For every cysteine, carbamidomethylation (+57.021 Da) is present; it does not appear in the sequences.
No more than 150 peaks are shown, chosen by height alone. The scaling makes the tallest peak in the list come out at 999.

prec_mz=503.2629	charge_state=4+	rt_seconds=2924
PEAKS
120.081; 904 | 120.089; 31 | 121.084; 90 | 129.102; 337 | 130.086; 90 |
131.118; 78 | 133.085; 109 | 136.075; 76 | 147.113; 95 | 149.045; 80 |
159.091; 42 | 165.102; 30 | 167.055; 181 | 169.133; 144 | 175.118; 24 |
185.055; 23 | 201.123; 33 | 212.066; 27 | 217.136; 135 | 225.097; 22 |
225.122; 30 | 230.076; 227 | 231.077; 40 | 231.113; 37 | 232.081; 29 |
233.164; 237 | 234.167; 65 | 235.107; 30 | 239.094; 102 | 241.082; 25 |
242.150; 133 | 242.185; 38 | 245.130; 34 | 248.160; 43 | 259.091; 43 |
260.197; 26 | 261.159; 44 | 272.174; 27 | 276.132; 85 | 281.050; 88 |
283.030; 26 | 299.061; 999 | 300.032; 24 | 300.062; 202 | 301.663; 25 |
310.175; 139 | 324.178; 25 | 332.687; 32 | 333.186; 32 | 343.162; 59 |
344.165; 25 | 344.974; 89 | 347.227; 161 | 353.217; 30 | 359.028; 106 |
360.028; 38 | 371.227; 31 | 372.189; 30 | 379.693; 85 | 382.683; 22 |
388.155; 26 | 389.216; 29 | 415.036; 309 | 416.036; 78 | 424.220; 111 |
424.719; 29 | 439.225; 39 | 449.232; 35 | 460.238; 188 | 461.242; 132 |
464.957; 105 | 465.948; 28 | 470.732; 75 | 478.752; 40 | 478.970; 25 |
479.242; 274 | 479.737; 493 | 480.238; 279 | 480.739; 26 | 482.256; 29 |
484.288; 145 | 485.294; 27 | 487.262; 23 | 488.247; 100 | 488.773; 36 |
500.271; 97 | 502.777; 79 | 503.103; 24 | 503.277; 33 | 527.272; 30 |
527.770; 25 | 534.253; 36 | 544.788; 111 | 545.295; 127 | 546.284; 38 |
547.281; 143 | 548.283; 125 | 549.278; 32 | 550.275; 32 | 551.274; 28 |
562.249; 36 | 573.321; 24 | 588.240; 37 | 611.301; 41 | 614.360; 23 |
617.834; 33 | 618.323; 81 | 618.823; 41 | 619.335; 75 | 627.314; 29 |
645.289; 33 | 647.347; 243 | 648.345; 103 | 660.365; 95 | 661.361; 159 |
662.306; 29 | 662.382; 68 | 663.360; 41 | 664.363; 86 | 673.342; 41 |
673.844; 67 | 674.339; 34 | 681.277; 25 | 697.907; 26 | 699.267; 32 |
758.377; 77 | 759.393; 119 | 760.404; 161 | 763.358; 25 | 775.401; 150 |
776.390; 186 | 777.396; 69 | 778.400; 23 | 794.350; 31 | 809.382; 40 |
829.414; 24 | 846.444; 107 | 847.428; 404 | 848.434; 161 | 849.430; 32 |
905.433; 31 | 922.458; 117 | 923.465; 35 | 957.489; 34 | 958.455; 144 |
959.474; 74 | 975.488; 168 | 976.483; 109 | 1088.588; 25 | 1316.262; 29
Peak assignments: y1 at 147.11, y2 at 260.20, y3 at 347.23, y4 at 484.29, y6 at 776.39, y7 at 847.43, y7(2+) at 424.22, y8 at 975.49, y8(2+) at 488.25, y9 at 1088.59, y9(2+) at 544.79, y10(2+) at 618.32, y13(3+) at 547.28, b2 at 242.19, b3 at 371.23, b4 at 500.27, b5 at 647.35, b5(2+) at 324.18, b6 at 775.40, b7 at 922.46, b10(2+) at 617.83, y1-H2O at 129.10, y1-NH3 at 130.09, y7-H2O at 829.41, y8-H2O at 957.49, y8-NH3 at 958.46, y8-H2O(2+) at 479.24, y8-NH3(2+) at 479.74, b3-H2O at 353.22, b4-H2O at 482.26, b6-NH3 at 758.38, b6-NH3(2+) at 379.69, b7-NH3 at 905.43, b11-H2O(2+) at 673.34, b11-NH3(2+) at 673.84, int(SL) at 201.12, int(HS) at 225.10, int(FL-CO) at 233.16, int(EE-H2O) at 241.08, int(LQ) at 242.15, int(EE) at 259.09, int(FL) at 261.16, int(FQ) at 276.13, int(QFL) at 389.22, int(KEEF) at 534.25, imm. F at 120.08, imm. Y at 136.08, imm. F isotope at 121.08, int(FL-CO) isotope at 234.17, y7(2+) isotope at 424.72, y8-NH3(2+) isotope at 480.24, y8-NH3(2+) 2nd isotope at 480.74, y4 isotope at 485.29, y9(2+) isotope at 545.30, y10(2+) isotope at 618.82, b5 isotope at 648.35, y6 isotope at 777.40, y6 2nd isotope at 778.40, y7 isotope at 848.43, y7 2nd isotope at 849.43, b7 isotope at 923.47, y8 isotope at 976.48
Interpretation: IKEEFQFLQAQ[+0.9840]YHSLK (99%)
Modifications: deamidation on Q11; Monoisotopic mass: 2009.0258 Da; Error: -1.7 ppm; Neutral mass: 2009.022 Da

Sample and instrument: The analysed material came from Homo sapiens. Proteolytic enzyme: trypsin. Fragmented by HCD.